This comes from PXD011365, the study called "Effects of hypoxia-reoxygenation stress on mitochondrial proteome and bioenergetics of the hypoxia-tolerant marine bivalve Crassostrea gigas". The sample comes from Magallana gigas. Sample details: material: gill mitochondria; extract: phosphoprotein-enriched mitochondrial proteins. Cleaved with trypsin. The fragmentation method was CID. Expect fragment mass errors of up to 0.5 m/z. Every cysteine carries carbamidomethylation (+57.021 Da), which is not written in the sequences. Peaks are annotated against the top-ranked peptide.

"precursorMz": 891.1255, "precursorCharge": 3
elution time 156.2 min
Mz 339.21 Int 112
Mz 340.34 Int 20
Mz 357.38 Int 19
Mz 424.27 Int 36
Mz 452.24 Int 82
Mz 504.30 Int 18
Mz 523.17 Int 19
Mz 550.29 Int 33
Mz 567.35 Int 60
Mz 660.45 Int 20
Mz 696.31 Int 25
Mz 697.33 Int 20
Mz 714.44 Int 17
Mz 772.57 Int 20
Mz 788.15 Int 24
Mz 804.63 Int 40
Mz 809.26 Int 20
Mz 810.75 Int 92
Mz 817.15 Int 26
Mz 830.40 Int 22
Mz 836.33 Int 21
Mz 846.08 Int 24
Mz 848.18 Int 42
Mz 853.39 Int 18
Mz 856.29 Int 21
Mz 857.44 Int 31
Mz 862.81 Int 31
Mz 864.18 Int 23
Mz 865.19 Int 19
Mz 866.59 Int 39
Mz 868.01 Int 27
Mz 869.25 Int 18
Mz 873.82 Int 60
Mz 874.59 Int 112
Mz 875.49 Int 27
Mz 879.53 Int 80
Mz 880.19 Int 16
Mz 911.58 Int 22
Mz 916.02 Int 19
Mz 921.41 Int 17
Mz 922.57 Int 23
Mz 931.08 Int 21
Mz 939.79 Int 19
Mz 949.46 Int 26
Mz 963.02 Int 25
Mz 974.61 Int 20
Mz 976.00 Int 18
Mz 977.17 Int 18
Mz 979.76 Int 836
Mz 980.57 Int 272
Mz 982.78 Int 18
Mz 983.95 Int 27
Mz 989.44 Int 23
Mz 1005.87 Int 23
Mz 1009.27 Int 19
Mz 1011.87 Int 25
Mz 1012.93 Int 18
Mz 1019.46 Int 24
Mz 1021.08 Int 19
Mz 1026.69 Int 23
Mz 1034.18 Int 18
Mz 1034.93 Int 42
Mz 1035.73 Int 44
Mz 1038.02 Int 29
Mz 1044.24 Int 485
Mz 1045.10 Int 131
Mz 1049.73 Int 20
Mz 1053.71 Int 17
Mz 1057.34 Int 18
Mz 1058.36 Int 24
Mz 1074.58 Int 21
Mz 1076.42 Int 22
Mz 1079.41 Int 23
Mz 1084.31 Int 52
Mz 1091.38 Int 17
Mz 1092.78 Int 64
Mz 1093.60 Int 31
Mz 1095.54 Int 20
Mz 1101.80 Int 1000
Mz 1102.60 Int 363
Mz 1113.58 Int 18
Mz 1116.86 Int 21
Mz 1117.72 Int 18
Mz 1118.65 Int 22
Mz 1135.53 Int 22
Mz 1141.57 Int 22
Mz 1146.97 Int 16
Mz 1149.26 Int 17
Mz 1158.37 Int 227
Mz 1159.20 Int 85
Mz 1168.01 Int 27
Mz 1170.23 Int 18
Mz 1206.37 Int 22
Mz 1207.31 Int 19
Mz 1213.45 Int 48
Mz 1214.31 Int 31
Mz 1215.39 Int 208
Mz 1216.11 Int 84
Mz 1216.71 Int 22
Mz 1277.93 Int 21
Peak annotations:
b3-H2O: 339.21
b4-H2O: 452.24
b5-H2O: 567.35
y21+++: 810.75
y7: 836.33
y15++: 874.59
y16++: 931.08
y17++: 979.76
y18++: 1044.24
y19++: 1101.80
y20++: 1158.37
y21++: 1215.39
Peptide call: ELNLDEPLGELELIEKLEMMANK (prob. 0.99)
Elemental formula: C116H195N27O40S2; Theoretical neutral mass: 2670.3496 Da; Precursor mass error: +1.9 ppm; Residues the ladder does not order: E1-L2, G9-K16, L17-K23